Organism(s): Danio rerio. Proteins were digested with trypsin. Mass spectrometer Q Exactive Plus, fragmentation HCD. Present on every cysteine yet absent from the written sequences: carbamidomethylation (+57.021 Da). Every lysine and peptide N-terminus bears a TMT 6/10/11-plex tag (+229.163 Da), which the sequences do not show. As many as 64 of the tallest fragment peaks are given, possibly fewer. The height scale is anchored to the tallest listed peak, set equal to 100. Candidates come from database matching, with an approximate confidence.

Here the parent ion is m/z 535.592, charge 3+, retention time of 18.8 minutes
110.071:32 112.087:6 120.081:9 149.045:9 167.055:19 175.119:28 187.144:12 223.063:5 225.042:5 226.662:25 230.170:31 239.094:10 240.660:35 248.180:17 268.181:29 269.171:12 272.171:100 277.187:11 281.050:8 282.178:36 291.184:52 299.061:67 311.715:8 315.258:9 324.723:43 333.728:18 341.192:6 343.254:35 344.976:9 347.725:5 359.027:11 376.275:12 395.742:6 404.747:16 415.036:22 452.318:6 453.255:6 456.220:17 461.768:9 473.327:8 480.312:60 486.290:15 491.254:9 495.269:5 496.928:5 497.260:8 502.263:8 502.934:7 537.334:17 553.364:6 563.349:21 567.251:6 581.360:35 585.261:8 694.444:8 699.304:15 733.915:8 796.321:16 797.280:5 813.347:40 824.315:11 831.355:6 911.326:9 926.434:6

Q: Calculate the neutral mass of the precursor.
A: The expression (m/z − 1.00728) × 3 evaluates to 1603.754 Da.

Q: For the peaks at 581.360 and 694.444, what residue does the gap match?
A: For a gap of 113.084, the match is leucine or isoleucine (L/I), with residue mass 113.084.

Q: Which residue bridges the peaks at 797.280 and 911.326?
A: The peaks are 114.046 apart, matching asparagine (N) with residue mass 114.043.

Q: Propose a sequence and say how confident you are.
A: LHTINNEDS(+79.97)PR (prob. 99%)

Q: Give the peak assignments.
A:
- 272.171: y2
- 480.312: b2
- 291.184: b3++
- 813.347: y7-H3PO4
- 282.178: b3-H2O++
- 240.660: b2++
- 343.254: b1
- 581.360: b3
- 110.071: imm H
- 230.170: tag ion
- 175.119: y1
- 563.349: b3-H2O
- 456.220: y4-H3PO4
- 404.747: b5++
- 699.304: y6-H3PO4
- 461.768: b6++
- 911.326: y7
- 315.258: a1
- 694.444: b4
- 585.261: y5-H3PO4
- 502.934: precursor-H3PO4+++
- 395.742: b5-H2O++
- 452.318: a2
- 112.087: imm R-NH3
- 341.192: y3-H3PO4
- 453.255: b6-NH3++
- 553.364: a3
- 926.434: y8-H3PO4
- 347.725: b4++
- 797.280: y6